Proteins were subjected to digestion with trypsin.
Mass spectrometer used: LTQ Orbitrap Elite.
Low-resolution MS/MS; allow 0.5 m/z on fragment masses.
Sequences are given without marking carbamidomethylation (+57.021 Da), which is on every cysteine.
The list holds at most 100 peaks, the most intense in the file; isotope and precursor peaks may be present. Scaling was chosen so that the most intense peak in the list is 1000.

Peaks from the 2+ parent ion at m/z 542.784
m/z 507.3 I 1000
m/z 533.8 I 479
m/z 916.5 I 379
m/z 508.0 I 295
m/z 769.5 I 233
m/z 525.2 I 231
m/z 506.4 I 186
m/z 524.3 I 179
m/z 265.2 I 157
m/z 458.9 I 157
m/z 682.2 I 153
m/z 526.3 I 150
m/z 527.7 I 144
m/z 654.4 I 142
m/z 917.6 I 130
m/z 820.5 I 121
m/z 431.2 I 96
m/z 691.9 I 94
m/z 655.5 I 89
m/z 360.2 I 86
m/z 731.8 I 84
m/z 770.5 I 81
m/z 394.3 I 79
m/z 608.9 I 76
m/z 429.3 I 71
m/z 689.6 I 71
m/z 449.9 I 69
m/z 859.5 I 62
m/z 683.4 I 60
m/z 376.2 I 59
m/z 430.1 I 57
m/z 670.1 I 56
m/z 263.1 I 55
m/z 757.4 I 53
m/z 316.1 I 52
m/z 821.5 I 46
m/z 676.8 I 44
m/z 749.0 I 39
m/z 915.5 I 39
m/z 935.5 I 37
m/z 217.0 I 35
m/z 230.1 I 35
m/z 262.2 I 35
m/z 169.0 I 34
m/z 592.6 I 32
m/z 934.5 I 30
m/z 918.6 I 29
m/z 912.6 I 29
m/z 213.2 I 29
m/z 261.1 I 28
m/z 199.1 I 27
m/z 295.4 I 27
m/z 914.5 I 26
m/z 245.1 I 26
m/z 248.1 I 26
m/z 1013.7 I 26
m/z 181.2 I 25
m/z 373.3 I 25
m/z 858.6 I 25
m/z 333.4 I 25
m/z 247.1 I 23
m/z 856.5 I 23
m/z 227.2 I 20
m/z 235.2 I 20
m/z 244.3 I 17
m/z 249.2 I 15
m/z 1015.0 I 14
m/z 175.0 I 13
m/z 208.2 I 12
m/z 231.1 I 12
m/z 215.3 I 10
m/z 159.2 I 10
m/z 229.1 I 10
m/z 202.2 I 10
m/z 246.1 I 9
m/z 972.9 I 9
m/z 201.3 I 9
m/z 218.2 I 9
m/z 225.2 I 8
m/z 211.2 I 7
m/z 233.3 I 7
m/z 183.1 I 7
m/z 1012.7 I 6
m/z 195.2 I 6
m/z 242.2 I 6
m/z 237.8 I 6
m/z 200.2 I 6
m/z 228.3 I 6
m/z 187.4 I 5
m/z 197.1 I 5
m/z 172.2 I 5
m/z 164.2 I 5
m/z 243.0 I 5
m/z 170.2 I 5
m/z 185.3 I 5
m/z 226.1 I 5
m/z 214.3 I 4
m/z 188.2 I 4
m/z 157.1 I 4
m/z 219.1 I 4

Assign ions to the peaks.
265.2 = y2, 316.1 = b3, 394.3 = y3, 431.2 = b4, 458.9 = y7^2, 507.3 = y8^2, 524.3 = y4-NH3, 533.8 = precursor-H2O^2, 654.4 = y5, 769.5 = y6, 770.5 = y6 isotope, 820.5 = b7, 821.5 = b7 isotope, 916.5 = y7, 917.6 = y7 isotope, 934.5 = b8

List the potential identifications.
APFDLFENK[Label:2H(4)] (prob. 0.99)

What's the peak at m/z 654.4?
The signal at m/z 654.4 corresponds to y5, namely the last 5 residues (LFENK), charge 1+.

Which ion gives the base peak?
m/z: 507.3 | Ion: y8^2 | Description: the last 8 residues (PFDLFENK), charge 2+